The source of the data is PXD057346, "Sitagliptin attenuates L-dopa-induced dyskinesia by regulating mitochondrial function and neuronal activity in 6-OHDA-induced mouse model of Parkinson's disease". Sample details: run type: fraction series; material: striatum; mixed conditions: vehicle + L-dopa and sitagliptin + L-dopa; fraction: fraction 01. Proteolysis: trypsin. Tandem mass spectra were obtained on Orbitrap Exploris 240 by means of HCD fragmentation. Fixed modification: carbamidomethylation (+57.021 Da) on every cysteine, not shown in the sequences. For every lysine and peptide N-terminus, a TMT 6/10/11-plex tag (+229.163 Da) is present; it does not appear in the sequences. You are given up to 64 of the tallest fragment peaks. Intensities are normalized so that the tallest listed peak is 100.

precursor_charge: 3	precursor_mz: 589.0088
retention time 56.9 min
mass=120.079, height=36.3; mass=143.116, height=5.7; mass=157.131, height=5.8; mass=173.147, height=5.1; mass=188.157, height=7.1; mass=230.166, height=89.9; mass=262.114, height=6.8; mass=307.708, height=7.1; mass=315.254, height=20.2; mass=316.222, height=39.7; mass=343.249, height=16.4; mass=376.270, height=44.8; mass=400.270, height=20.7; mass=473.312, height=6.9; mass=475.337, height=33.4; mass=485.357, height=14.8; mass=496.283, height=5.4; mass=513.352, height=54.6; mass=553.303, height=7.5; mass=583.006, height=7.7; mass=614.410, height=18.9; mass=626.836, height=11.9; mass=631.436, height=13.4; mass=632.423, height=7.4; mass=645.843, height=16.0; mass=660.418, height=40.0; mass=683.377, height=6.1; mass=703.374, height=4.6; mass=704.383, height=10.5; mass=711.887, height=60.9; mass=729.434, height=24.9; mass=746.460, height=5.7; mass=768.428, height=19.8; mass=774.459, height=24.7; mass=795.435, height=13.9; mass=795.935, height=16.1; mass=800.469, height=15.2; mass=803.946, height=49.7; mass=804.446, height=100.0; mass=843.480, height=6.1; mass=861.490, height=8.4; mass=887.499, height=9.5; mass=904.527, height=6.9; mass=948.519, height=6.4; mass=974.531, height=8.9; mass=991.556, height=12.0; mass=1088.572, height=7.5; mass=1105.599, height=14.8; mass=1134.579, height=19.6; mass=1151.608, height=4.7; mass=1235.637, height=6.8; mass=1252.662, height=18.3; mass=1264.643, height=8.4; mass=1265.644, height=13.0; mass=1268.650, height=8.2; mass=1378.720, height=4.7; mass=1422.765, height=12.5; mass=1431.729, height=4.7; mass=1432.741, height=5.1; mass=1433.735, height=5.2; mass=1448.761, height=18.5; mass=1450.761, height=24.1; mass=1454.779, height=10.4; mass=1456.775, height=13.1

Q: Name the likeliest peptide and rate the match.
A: IGLFNSSADRVK (confidence 0.99)

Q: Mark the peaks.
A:
120.079	Imm-F
230.166	intact tag
262.114	internal FN
307.708	y3-17^2+
315.254	a1
316.222	y3^2+
343.249	b1
376.270	y1
400.270	b2
475.337	y2
485.357	a3
496.283	y7^2+
513.352	b3
553.303	y8^2+
583.006	precursor-18^3+
614.410	y3-17
626.836	y9^2+
631.436	y3
632.423	a4
645.843	b10^2+
660.418	b4
683.377	y10^2+
703.374	y11-17^2+
711.887	y11^2+
729.434	y4-17
746.460	y4
774.459	b5
800.469	y5-17
843.480	b6-18
861.490	b6
887.499	y6-17
904.527	y6
948.519	b7
974.531	y7-17
991.556	y7
1088.572	y8-17
1105.599	y8
1134.579	b9
1235.637	y9-17
1252.662	y9
1422.765	y11

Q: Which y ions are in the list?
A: y1, y2, y3, y4, y6, y7, y8, y9, y10 and y11.